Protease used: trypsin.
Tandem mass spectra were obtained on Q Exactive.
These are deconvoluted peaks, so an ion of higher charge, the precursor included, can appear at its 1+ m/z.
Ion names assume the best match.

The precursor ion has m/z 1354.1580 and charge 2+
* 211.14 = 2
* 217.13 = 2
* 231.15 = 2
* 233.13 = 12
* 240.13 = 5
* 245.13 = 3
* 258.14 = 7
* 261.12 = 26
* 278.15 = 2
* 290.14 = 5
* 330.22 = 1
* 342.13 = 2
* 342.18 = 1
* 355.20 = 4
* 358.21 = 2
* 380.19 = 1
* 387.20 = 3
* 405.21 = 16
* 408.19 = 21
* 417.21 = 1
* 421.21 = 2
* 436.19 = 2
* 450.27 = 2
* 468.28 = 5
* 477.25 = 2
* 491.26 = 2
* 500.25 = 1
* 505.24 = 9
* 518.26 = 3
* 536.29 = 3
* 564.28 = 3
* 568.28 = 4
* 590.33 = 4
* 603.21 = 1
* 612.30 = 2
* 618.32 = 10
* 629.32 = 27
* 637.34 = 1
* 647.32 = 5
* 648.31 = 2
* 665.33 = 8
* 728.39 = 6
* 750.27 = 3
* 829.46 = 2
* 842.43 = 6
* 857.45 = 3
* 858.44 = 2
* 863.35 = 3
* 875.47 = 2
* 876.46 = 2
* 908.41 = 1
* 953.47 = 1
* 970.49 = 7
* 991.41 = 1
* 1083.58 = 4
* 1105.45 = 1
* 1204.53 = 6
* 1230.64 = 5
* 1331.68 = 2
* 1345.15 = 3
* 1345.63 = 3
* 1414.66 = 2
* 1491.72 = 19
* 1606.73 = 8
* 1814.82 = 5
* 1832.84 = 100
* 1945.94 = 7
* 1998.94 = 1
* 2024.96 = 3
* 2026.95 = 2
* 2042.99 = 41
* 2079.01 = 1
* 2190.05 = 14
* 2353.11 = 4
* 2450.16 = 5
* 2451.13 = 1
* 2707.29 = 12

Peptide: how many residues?
It contains 22 residues.

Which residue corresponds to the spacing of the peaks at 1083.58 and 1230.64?
Here the gap is 147.06, a match for phenylalanine (F) with its residue mass of 147.07.

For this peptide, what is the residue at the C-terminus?
R, that is, arginine.

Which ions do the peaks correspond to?
mz,ion
290.14,y2 +DR
629.32,y5 +PLE
728.39,y6 +V
842.43,y7 +N
970.49,y8 +Q
1083.58,y9 +I
1230.64,y10 +F
1331.68,y11 +T
1491.72,y12 +C[Carbamidomethyl]
1606.73,y13 +D
1832.84,y15 +PE
1945.94,y16 +I
2042.99,y17 +P
2190.05,y18 +F
2353.11,y19 +Y
2450.16,y20 +P
258.14,b2 +EK
355.20,b3 +P
518.26,b4 +Y
665.33,b5 +F
875.47,b7 +PI
612.30,y5-NH3
953.47,y8-NH3
1814.82,y15-H2O
908.41,y15-NH3^2
2024.96,y17-H2O
240.13,b2-H2O
500.25,b4-H2O
647.32,b5-H2O
648.31,b5-NH3
857.45,b7-H2O
858.44,b7-NH3
637.34,a5
1345.15,precursor-H2O^2
1345.63,precursor-NH3^2
2707.29,precursor
211.14,internal PI
217.13,internal FP-CO
233.13,internal PY-CO
245.13,internal FP
261.12,internal PY
342.13,internal PED
358.21,internal FPI
408.19,internal PYF
505.24,internal PYFP
536.29,internal KPYF
618.32,internal PYFPI
750.27,internal PEDC[Carbamidomethyl]TF

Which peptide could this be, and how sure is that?
EKPYFPIPEDC[Carbamidomethyl]TFIQNVPLEDR 0.99